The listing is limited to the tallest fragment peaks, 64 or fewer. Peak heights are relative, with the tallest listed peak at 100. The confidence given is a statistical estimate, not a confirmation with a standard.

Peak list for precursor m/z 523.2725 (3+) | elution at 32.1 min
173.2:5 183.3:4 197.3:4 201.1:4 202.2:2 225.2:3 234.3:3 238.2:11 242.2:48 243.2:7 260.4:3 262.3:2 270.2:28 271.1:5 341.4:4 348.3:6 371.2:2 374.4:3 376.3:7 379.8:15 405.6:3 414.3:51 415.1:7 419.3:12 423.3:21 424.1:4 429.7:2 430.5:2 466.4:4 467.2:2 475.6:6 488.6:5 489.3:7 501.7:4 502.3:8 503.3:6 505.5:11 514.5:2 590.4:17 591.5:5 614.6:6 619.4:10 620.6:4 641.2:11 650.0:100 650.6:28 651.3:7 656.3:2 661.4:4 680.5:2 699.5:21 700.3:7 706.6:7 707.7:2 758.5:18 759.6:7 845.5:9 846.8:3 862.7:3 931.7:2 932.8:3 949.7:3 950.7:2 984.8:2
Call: (cam)-IVADKDYSVTANSK
Confidence: 70%
Competing matches: another sequence or form 30%
Precursor neutral mass: 1566.796 Da
Peaks accounted for:
y2 234.3
a2 242.2
b2 270.2
b3 341.4
y3 348.3
y4 419.3
y5-H2O 502.3
y11^2 614.6
y6 619.4
y6 13C 620.6
y12-H2O^2 641.2
y12^2 650.0
b6 or y13^2 699.5
b7-NH3 845.5

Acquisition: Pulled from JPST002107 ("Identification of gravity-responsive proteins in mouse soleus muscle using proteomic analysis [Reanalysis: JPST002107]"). The sample was sourced from Mus musculus. Sample details: strain: C57BL/6J; material: soleus muscle; treatment: spaceflight. Peptides were generated by digestion with trypsin. Data were collected on LTQ Orbitrap Elite. Fragment masses are of low resolution, good to about 0.5 m/z.